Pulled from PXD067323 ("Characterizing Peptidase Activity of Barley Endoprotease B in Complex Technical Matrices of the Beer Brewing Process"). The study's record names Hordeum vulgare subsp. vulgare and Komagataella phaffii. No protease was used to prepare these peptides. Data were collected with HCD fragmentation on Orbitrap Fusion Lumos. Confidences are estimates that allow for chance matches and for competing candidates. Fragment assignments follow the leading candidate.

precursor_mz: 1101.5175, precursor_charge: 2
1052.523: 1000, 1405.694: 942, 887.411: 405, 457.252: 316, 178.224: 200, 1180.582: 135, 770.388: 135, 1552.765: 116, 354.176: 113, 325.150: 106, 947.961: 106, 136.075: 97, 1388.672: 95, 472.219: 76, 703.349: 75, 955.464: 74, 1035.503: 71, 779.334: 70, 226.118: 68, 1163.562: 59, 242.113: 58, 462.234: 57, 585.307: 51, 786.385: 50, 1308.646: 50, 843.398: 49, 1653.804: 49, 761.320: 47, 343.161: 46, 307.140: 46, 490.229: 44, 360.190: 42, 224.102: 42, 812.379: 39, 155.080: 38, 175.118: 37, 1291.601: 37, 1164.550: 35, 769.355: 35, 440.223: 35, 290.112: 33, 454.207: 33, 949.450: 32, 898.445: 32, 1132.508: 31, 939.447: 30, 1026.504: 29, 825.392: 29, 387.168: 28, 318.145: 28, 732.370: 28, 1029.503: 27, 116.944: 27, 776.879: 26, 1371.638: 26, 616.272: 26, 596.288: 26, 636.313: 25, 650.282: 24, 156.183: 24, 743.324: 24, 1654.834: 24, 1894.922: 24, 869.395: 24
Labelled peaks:
y1 175.118
y4 457.252
y5 585.307
y7 770.388
y8 898.445
y9 955.464
y10 1052.523
y11 1180.582
y12 1308.646
y13 1405.694
y13^2 703.349
y14 1552.765
y14^2 776.879
y15 1653.804
y18 1894.922
y18^2 947.961
y19^2 1029.503
b7 650.282
y4-NH3 440.223
y10-NH3 1035.503
y11-NH3 1163.562
y12-NH3 1291.601
y13-NH3 1388.672
y18-NH3^2 939.447
b3-H2O 290.112
b4-H2O 387.168
b8-H2O 779.334
b11-H2O 1132.508
int PG 155.080
int PGS-H2O 224.102
int PQ 226.118
int PGS 242.113
int YPG 318.145
int PGST 343.161
int PQQ 354.176
int PGSTF 490.229
int PQQPGQ 636.313
immonium Y 136.075
Candidate sequences:
1. GSYPGSTFPQQPGQGQQPGQR | confident, 99%
Mods: none
Formula: C94H140N30O32
Precursor mass error: -2.1 ppm
Explained intensity: 73%
Bond coverage: 14 of 20
Measured neutral mass: 2201.020 Da